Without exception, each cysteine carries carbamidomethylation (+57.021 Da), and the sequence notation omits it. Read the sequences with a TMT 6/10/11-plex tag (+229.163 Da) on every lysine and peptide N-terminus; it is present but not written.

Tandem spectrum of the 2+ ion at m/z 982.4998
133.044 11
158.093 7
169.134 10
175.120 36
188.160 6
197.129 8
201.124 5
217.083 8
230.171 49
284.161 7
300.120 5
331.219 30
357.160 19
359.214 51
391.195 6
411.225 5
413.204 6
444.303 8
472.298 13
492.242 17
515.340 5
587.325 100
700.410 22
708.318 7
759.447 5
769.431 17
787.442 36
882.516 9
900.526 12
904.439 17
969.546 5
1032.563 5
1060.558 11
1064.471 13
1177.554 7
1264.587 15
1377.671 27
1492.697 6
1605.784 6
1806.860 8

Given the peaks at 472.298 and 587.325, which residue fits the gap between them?
Difference 115.027, in line with asparagine (N) with deamidation (residue mass 115.027).

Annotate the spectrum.
587.325 b3; 359.214 b1; 230.171 whole tag; 787.442 b5; 175.120 y1; 331.219 a1; 1377.671 y12; 700.410 b4; 357.160 CPV internal; 904.439 y8; 492.242 y4; 769.431 b5-H2O; 1264.587 y11; 1064.471 y9; 472.298 b2; 900.526 b6; 1060.558 b7; 133.044 imm C(cam); 169.134 PV-CO internal; 882.516 b6-H2O; 217.083 SQ(deam) internal; 444.303 a2; 197.129 PV internal; 284.161 PVS internal; 1177.554 y10; 158.093 y1-NH3; 708.318 y6; 1605.784 y14; 1492.697 y13; 413.204 PVSQ(deam) internal; 391.195 y3; 201.124 IS internal; 759.447 a5; 1032.563 a7

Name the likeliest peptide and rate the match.
ELN(deam)ISICPVSQ(deam)TSER
Probability: 0.99

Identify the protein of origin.
Lysosomal alpha-mannosidase (Man2b1, O09159), residues 495 to 509.